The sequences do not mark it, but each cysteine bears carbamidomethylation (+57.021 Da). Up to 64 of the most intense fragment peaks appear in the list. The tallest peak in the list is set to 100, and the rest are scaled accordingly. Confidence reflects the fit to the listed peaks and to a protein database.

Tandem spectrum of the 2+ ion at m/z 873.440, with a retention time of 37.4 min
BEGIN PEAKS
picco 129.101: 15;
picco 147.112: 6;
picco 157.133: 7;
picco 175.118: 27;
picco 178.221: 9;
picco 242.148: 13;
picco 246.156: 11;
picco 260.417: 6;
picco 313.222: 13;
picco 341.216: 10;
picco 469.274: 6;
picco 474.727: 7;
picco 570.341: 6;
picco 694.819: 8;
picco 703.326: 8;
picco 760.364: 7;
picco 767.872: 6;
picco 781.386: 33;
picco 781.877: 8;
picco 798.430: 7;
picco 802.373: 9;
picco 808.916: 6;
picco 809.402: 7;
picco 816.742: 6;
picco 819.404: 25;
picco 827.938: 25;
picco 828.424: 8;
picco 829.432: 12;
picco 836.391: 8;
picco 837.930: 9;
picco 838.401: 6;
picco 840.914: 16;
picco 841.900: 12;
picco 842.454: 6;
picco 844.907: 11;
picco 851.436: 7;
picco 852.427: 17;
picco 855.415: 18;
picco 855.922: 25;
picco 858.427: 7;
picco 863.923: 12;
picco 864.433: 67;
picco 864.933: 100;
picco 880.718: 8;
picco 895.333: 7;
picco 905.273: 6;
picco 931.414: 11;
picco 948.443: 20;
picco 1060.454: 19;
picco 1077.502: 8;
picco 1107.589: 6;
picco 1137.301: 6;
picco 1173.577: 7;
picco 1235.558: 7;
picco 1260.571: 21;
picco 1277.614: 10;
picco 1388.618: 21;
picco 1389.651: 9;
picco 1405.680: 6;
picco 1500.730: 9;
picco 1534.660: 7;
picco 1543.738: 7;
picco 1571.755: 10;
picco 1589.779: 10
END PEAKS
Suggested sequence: ALGVQSLEEACWRAR (confidence 99%)
Theoretical neutral mass: 1744.8679 Da
Fragment assignments: a2 at 157.133, y1 at 175.118, b3 at 242.148, y2 at 246.156, a4 at 313.222, b4 at 341.216, b5 at 469.274, y7++ at 474.727, y11-NH3++ at 694.819, y11++ at 703.326, y13++ at 781.386, b8 at 798.430, y6-NH3 at 802.373, y6 at 819.404, y14++ at 837.930, prec-H2O++ at 864.433, prec-NH3++ at 864.933, y7-NH3 at 931.414, y7 at 948.443, y8-NH3 at 1060.454, y8 at 1077.502, y10-NH3 at 1260.571, y10 at 1277.614, y11-NH3 at 1388.618, y11 at 1405.680, b13 at 1500.730, y13-H2O at 1543.738, b14 at 1571.755

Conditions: Conditions of this sample: run type: standard. Fragmentation was done with HCD. No biological sample was used; the peptides were synthesised.